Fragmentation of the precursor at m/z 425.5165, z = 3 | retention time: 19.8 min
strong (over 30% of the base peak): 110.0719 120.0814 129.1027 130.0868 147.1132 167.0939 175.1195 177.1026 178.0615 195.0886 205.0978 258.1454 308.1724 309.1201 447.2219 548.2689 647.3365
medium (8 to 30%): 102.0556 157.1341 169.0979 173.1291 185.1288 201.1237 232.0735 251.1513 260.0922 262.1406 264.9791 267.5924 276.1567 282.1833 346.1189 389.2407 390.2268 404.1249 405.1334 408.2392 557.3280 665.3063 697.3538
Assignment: GHLENNPALEK + an iron(III) ion in place of three protons (+52.911 Da) (site open) - probable, 90%
Observed mass: 1273.528 Da
Explained peaks: 147.11 = y1 | 276.16 = y2 | 389.24 = y3 | 557.33 = y5 | 195.09 = b2 | 308.17 = b3 | 129.10 = y1-H2O | 130.09 = y1-NH3 | 258.15 = y2-H2O | 167.09 = a2 | 282.18 = internal PAL | 102.06 = imm. E | 110.07 = imm. H

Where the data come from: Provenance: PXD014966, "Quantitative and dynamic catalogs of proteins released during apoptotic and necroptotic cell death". In terms of species, the sample is from Homo sapiens. The study maps proteins released by human myeloid cells undergoing TNF-induced apoptosis or necroptosis using label-free proteomics in time-course experiments. These runs are total proteomes of cells treated with vehicle, a caspase inhibitor, or TNF plus a SMAC mimetic for 1 to 7 hours. Experimental condition: treatment: vehicle (DMSO); time: 7 h; method: label-free. Proteolytic enzyme: trypsin. Fragmentation was carried out by HCD.